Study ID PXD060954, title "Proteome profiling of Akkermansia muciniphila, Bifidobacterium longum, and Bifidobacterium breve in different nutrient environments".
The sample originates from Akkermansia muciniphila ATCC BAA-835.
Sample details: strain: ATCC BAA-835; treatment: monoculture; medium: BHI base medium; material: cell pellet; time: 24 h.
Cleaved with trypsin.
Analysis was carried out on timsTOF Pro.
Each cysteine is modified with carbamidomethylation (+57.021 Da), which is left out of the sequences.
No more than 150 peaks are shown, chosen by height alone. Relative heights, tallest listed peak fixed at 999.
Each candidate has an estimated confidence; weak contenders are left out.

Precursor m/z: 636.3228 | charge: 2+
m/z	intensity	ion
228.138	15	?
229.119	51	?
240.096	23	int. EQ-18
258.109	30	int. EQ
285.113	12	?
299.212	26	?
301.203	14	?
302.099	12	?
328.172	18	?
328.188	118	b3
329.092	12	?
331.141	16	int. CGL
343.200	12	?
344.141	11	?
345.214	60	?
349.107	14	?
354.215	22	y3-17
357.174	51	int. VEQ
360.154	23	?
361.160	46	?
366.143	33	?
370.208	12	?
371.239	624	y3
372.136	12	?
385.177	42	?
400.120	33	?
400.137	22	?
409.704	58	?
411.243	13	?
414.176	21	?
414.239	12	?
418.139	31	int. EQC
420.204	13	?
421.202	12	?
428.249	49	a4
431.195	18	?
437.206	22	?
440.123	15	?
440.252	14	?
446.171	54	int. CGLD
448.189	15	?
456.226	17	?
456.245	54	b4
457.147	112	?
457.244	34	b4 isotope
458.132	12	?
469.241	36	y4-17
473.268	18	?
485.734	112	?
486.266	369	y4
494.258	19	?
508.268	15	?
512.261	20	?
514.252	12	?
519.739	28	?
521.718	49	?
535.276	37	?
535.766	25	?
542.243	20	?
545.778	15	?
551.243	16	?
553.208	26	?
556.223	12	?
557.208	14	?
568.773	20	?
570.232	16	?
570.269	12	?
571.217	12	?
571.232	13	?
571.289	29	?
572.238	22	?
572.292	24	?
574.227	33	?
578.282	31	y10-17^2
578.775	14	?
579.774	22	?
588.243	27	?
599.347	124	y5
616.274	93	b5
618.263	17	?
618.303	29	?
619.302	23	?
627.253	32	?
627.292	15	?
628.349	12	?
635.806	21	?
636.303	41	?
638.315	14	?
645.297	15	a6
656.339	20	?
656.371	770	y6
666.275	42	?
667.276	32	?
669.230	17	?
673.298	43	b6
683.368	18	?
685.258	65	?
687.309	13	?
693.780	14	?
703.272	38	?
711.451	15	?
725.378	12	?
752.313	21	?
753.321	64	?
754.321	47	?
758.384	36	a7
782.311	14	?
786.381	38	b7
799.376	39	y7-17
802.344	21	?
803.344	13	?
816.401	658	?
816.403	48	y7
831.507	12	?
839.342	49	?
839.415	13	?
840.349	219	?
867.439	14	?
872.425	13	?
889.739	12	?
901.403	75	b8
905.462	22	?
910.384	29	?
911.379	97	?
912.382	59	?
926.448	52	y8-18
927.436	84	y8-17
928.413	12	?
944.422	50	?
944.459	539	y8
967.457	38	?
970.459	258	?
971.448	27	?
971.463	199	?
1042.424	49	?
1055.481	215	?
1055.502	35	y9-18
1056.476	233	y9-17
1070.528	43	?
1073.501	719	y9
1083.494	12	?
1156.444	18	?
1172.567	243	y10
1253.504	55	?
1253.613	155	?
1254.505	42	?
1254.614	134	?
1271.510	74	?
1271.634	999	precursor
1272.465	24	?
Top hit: VVEQCGLDPVR (prob. 99%)
Modified residues: only the fixed ones
Elemental formula: C53H90N16O18S
Intensity explained: 54%
Bonds covered: 8 of 10
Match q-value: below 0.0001
From protein: ABC transporter related (Amuc_0003, B2UL61)
Position in protein: 116-126
Order not shown by the fragments: P9-R11
Another precursor seems to contribute: IDMASSNMNMR (2+), giving b2 229.119, y3 420.204, b4 431.195, y4 551.243, y6 752.313, y7 839.342, y8 910.384, y10 1156.444